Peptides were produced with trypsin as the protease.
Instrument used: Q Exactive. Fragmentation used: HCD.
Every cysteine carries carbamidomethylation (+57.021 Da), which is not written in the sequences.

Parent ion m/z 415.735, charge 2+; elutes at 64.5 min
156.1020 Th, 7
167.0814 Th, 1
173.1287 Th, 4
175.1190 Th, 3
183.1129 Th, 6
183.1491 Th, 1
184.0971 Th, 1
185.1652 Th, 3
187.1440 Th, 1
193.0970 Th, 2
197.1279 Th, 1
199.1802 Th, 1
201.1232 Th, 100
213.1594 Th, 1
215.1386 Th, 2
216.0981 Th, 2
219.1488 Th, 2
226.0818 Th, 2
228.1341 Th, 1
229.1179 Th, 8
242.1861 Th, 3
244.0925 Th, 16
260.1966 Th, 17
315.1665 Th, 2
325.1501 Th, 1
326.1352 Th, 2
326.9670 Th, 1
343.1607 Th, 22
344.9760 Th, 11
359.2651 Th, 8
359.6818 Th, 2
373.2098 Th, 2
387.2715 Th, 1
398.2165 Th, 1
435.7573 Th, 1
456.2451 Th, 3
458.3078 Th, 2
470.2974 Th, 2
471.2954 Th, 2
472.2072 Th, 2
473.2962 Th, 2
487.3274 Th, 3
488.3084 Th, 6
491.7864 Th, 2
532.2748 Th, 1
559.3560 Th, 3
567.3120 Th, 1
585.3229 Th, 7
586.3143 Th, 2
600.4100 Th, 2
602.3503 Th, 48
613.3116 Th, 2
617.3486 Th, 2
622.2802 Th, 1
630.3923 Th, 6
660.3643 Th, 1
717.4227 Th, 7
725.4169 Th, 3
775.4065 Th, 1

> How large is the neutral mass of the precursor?
829.455 Da, found by subtracting 1.00728 from the m/z and multiplying the difference by 2.

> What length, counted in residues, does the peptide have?
A total of 7 residues.

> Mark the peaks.
- y2, 260.1966
- y3, 359.2651
- y4, 488.3084
- y5, 602.3503
- b2, 229.1179
- b3, 343.1607
- b4, 472.2072
- y2-H2O, 242.1861
- y4-H2O, 470.2974
- y5-NH3, 585.3229
- b3-H2O, 325.1501
- b3-NH3, 326.1352
- a2, 201.1232
- a3, 315.1665
- int VL-CO, 185.1652
- int VL, 213.1594
- int NE-CO, 216.0981
- int NE-H2O, 226.0818
- int IN, 228.1341
- int NE, 244.0925
- int INEV, 456.2451

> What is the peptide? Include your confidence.
DINEVLK, probability 0.90

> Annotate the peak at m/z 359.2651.
m/z 359.2651 is identified as y3, representing the last 3 residues (VLK), charge 1+.

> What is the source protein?
Large ribosomal subunit protein uL1 (rplA, O67759), residues 229 to 235.

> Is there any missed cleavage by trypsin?
Missed cleavages: none.